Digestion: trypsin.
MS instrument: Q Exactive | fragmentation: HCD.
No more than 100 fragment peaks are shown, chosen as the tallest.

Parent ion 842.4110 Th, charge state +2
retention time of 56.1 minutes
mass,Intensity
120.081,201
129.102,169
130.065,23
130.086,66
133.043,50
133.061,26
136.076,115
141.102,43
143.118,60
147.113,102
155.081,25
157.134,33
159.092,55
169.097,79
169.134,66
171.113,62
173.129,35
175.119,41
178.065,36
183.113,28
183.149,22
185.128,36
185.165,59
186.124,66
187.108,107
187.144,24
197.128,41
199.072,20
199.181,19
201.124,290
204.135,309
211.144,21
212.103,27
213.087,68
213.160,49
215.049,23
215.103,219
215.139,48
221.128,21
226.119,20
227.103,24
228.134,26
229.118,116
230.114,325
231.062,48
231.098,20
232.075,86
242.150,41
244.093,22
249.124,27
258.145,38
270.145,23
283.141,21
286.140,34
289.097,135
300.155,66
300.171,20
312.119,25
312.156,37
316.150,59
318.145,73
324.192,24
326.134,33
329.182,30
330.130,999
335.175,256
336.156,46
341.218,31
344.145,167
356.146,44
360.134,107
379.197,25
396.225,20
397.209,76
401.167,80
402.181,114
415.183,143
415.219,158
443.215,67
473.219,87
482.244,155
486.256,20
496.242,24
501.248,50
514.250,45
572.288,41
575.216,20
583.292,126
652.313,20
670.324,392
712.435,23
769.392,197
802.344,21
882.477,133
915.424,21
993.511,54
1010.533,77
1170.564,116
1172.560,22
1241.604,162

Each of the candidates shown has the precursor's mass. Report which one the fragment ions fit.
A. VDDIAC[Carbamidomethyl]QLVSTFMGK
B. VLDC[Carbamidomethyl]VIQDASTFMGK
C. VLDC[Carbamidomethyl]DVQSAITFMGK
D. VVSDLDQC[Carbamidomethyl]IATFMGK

Option A, VDDIAC[Carbamidomethyl]QLVSTFMGK.

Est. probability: 99%
Peaks accounted for: 120.081 -> imm F, 129.102 -> y(1)-H2O+, 130.086 -> y(1)-NH3+, 133.043 -> imm C(cam), 147.113 -> y(1)+, 157.134 -> internal-IA-CO, 185.128 -> internal-IA, 185.165 -> internal-LV-CO, 186.124 -> y(2)-H2O+, 187.108 -> a(2)+, 201.124 -> internal-DI-CO, 204.135 -> y(2)+, 213.160 -> internal-LV, 215.103 -> b(2)+, 221.128 -> internal-TF-CO, 229.118 -> internal-DI, 231.062 -> internal-DD, 232.075 -> internal-AC[Carbamidomethyl], 242.150 -> internal-QL, 249.124 -> internal-TF, 289.097 -> internal-C[Carbamidomethyl]Q, 300.155 -> internal-DIA, 312.119 -> b(3)-H2O+, 318.145 -> y(3)-NH3+, 330.130 -> b(3)+, 335.175 -> y(3)+, 336.156 -> internal-STF, 341.218 -> internal-QLV, 344.145 -> internal-DDI, 360.134 -> internal-AC[Carbamidomethyl]Q, 402.181 -> internal-C[Carbamidomethyl]QL, 415.183 -> internal-DDIA, 415.219 -> a(4)+, 443.215 -> b(4)+, 473.219 -> internal-IAC[Carbamidomethyl]Q, 482.244 -> y(4)+, 486.256 -> a(5)+, 496.242 -> b(5)-H2O+, 501.248 -> internal-C[Carbamidomethyl]QLV, 514.250 -> b(5)+, 583.292 -> y(5)+, 652.313 -> y(6)-H2O+, 670.324 -> y(6)+, 769.392 -> y(7)+, 802.344 -> b(7)+, 882.477 -> y(8)+, 915.424 -> b(8)+, 993.511 -> y(9)-NH3+, 1010.533 -> y(9)+, 1170.564 -> y(10)+, 1241.604 -> y(11)+